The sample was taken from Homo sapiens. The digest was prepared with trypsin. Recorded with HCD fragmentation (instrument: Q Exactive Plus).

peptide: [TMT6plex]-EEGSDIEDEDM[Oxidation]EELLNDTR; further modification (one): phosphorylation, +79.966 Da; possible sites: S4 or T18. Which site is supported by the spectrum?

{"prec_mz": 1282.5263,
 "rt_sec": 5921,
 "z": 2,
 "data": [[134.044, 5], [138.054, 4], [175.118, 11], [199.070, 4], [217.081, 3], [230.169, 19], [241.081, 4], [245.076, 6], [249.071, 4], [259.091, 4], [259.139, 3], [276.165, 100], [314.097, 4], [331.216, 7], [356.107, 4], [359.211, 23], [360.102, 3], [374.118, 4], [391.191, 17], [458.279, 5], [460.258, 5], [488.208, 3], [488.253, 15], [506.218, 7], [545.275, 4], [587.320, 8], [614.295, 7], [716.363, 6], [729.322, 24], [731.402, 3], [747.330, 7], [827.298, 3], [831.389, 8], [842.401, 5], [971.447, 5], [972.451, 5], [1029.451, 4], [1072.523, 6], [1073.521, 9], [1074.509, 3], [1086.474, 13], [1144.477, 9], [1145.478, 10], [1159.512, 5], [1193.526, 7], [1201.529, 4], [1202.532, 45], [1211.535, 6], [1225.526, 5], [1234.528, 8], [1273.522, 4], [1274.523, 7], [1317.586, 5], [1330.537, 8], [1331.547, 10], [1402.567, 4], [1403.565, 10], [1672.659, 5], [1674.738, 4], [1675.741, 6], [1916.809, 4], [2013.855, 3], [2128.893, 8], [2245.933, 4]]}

y2 at 276.165, y3 at 391.191 and b5 at 827.298: consistent with S4, not with T18. The modification resides on S4; written in full, [TMT6plex]-EEGS[Phospho]DIEDEDM[Oxidation]EELLNDTR.

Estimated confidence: confident, 99%
Labelled peaks: 276.165 y2 | 729.322 b5-H3PO4 | 359.211 b1 | 230.169 intact tag | 391.191 y3 | 488.253 b2 | 1086.474 b8-H3PO4 | 175.118 y1 | 1331.547 b10-H3PO4 M+1 | 1234.528 y10-NH3 | 1330.537 b10-H3PO4 | 614.295 b4-H3PO4 | 331.216 a1 | 1072.523 y9-CH4SO | 245.076 ED internal | 842.401 b6-H3PO4 | 972.451 y8-NH3 | 460.258 a2 | 971.447 b7-H3PO4 | 1273.522 precursor-H2O²⁺ | 374.118 EDE internal | 545.275 b3 | 241.081 EE-H2O internal | 259.091 EE internal | 199.070 DT-H2O internal | 356.107 EDE-H2O internal | 827.298 b5 | 488.208 y4-NH3 | 217.081 DT internal | 259.139 y2-NH3 | 731.402 y6 | 360.102 DED internal